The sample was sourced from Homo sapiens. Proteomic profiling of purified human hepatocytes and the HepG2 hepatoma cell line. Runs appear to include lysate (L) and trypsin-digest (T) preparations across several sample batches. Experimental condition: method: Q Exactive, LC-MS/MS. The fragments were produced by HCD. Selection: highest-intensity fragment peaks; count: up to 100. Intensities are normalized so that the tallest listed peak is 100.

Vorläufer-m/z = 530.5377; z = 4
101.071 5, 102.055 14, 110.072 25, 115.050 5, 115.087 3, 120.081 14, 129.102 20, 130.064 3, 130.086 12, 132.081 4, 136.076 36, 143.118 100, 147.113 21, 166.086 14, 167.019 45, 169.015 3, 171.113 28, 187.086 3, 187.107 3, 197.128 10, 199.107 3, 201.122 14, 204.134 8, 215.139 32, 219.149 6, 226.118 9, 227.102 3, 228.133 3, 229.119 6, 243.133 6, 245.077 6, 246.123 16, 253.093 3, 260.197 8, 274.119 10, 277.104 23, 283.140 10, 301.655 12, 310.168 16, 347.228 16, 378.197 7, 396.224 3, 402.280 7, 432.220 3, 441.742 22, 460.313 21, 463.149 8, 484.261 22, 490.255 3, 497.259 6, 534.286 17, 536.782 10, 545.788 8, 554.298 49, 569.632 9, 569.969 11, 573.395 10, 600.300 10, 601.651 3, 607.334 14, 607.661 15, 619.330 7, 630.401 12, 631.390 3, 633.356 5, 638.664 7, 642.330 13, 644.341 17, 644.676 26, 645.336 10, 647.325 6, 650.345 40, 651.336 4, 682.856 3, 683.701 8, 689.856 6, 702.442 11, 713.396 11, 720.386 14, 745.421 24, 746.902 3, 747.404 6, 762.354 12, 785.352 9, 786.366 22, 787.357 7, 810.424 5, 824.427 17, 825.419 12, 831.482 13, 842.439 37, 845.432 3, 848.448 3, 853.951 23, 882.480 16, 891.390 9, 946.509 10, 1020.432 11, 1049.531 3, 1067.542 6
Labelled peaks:
m/z 147.113: y1
m/z 402.280: y3
m/z 745.421: y6
m/z 882.480: y7
m/z 441.742: y7++
m/z 554.298: y9++
m/z 853.951: y14++
m/z 569.632: y14+++
m/z 607.334: y15+++
m/z 650.345: y16+++
m/z 171.113: b2
m/z 619.330: b11++
m/z 129.102: y1-H2O
m/z 130.086: y1-NH3
m/z 545.788: y9-NH3++
m/z 845.432: y14-NH3++
m/z 143.118: a2
m/z 101.071: imm. Q
m/z 102.055: imm. E
m/z 110.072: imm. H
m/z 569.969: y14+++ M+1
Leading candidate: AVELSQLRDPQHDLDRVK, probability 99%
PTMs: none | Molecular formula: C90H151N29O30 | Precursor error: +1.7 ppm | Share of listed intensity explained: 35% | Backbone bonds with an ion: 8 of 17 | Neutral mass: 2118.122 Da | Order taken from the database: A1-V2, S5-D9, P10-Q11, D13-D15, R16-V17